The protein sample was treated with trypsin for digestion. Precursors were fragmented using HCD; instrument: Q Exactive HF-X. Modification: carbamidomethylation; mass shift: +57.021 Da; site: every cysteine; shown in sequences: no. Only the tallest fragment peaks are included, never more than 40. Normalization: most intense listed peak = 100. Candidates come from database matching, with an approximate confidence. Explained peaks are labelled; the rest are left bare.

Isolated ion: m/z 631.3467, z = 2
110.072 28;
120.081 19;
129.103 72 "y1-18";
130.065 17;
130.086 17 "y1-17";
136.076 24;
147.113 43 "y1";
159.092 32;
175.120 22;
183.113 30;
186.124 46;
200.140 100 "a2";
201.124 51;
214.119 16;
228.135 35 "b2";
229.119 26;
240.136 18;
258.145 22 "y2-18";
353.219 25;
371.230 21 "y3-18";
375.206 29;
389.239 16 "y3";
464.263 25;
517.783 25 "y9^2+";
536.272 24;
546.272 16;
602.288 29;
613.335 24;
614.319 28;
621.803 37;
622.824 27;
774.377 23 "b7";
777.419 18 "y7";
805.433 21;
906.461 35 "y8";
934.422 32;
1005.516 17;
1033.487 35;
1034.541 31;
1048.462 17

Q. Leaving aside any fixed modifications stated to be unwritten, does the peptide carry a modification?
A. Nope.

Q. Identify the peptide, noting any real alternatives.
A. NLKESMAVLEK
Estimated probability: 0.99

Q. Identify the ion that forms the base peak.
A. For m/z 200.140, the assignment is a2: the first 2 residues (NL), charge 1+, minus CO.

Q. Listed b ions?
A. b2 and b7.